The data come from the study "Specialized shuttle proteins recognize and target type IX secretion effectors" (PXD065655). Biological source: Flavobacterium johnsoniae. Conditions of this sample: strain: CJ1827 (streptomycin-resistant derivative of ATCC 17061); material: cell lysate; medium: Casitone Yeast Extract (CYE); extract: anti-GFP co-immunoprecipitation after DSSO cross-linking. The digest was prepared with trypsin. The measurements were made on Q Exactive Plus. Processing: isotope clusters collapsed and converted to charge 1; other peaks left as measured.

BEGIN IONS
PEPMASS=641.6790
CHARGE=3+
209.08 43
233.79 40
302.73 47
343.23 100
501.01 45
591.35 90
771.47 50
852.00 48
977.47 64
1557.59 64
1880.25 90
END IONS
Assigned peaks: 343.23 [y3 +PVK] | 591.35 [y5 +FT]
Potential peptides:
1. QNAAIGTIFTDSIFTPVK | tentative
Neutral mass: 1922.015 Da